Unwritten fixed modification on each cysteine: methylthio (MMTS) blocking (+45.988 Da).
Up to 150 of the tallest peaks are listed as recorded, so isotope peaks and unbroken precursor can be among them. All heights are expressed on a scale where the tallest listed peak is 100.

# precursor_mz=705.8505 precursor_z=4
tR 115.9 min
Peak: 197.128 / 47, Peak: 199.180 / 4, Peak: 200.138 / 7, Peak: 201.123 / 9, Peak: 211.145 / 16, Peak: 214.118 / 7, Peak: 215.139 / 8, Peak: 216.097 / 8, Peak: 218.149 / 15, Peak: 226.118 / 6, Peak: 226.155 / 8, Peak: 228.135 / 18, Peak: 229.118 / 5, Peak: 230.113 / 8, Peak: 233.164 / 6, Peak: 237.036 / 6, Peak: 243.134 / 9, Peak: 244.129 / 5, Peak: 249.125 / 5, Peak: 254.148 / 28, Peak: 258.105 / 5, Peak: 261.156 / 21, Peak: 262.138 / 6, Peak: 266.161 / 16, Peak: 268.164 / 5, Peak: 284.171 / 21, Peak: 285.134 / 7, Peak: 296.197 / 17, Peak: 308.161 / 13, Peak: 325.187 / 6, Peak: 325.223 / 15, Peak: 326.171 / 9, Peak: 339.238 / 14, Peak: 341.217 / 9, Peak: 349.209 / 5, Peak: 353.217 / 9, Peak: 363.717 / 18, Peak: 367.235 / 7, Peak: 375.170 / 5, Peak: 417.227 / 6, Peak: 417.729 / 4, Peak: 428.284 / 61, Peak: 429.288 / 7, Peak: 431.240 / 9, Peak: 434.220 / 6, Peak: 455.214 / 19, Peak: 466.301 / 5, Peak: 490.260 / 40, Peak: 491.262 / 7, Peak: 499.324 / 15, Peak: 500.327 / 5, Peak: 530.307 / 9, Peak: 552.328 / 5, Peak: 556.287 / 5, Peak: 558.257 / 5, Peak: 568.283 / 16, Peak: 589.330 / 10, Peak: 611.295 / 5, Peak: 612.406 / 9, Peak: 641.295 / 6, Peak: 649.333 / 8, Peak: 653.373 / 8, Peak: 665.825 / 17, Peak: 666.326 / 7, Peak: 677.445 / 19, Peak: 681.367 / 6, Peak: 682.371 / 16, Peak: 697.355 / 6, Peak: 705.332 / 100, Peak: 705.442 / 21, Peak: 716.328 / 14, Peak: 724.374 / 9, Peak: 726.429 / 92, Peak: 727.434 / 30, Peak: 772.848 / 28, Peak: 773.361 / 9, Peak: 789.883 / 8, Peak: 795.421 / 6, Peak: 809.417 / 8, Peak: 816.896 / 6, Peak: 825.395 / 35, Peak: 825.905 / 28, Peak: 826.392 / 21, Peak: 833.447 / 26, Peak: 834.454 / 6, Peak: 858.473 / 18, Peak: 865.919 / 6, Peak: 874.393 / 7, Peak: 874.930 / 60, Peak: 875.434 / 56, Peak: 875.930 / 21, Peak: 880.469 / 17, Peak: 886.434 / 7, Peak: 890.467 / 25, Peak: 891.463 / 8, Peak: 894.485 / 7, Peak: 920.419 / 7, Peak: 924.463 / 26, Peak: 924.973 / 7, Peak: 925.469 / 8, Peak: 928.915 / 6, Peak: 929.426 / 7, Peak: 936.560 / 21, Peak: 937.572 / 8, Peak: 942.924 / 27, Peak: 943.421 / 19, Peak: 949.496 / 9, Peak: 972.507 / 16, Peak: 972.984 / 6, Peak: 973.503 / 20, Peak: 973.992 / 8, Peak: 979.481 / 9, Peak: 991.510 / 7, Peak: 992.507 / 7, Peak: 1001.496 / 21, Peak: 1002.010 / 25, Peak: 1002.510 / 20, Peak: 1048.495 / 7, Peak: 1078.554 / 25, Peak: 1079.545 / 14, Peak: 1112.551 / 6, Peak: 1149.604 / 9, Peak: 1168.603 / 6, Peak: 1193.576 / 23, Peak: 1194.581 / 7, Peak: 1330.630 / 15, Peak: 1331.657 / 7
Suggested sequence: [Gln->pyro-Glu]-QTIEWENKYSAHNYHPLPVVFHK - probable
Molecular formula: C133H186N34O35; Precursor mass error: -3.2 ppm; Explained intensity: 17%; Bonds covered: 9 of 22; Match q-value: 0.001; Organism: Saccharomyces cerevisiae; Neutral mass: 2819.373 Da; Order not fixed by the main ion series: Q1-I3, E6-Y14, P16-L17, P18-V19, H22-K23
Interpreted peaks: 266.161 y2-H2O, 284.171 y2, 308.161 b3-H2O, 326.171 b3, 363.717 y6++, 431.240 y3, 455.214 b4, 530.307 y4, 641.295 b5, 726.429 y6, 727.434 y6 iso1, 874.393 b14++, 936.560 y8, 937.572 y8 iso1, 942.924 b15++, 943.421 b15++ iso1

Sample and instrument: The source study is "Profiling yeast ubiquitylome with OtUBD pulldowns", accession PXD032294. Species: Saccharomyces cerevisiae. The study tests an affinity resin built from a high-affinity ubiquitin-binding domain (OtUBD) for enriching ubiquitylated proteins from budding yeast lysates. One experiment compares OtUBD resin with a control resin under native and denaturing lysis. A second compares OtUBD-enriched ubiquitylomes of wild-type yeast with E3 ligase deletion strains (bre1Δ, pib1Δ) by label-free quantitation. Recorded for this sample: material: whole cell lysate, affinity pulldown eluate; medium: YPD; time: mid-exponential phase. Digested with trypsin. Measurements were performed with Q Exactive as the instrument.